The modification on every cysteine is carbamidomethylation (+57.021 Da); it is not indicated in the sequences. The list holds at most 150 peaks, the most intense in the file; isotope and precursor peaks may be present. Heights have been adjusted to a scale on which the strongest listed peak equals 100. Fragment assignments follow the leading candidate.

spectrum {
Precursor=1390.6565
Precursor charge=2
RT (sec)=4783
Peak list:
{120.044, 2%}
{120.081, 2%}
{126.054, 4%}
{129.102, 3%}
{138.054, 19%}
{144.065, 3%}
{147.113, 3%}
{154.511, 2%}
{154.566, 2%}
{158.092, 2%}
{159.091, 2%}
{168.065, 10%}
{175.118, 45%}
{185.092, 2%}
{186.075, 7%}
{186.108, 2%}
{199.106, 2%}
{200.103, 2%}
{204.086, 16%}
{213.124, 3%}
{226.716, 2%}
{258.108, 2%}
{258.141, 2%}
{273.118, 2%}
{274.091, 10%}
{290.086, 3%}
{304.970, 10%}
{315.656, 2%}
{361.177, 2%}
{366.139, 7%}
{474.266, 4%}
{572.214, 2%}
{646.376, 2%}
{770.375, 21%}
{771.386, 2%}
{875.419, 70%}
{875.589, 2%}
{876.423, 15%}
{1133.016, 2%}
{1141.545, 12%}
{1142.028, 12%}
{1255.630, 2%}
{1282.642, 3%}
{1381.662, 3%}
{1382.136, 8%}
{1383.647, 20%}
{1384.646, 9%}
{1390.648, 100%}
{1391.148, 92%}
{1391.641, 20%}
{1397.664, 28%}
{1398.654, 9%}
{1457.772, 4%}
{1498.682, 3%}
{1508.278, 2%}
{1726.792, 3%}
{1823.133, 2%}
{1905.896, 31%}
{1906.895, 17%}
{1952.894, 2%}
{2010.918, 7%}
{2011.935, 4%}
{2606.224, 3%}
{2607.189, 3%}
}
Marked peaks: 175.118 = y1 +R | 361.177 = y3 +AD | 474.266 = y4 +I | 875.419 = y9 | 1383.647 = y13 | 1498.682 = y14 +D | 1726.792 = y16 +VE | 2010.918 = y19 +GNL | 1141.545 = y21++ +RD | 200.103 = b2 +AQ | 770.375 = b7 | 1282.642 = b12 | 1397.664 = b13 +D | 1905.896 = b17 | 2606.224 = b25 | 158.092 = y1-NH3 | 273.118 = y2-NH3 | 1133.016 = y21-NH3++ | 1381.662 = precursor-H2O++ | 1382.136 = precursor-NH3++ | 1390.648 = precursor++ | 120.081 = F immonium | 876.423 = y9 isotope | 1384.646 = y13 isotope | 1391.148 = precursor++ isotope | 1391.641 = precursor++ 2nd isotope | 1906.895 = b17 isotope | 2011.935 = y19 isotope
Best match: AQALDRDGNLVEDFVFDGGTGEIADR, fairly high, 90%
Molecular formula: C118H182N34O44 | Calculated monoisotopic mass: 2779.3049 Da | Mass error: -2.3 ppm | Matched intensity: 76% | Protein: L-2-hydroxyglutarate dehydrogenase, mitochondrial (L2hgdh, Q91YP0) | Position in protein: 407-432 | Order not shown by the fragments: A1-Q2, A3-D5, R6-D7, G8-L10, V11-E12, F14-D17, G18-E22, A24-D25

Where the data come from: Taxon: Mus musculus. Sample details: material: male germ cells; fraction: fraction 1. The peptides result from digestion with trypsin. Acquisition: HCD on Q Exactive HF.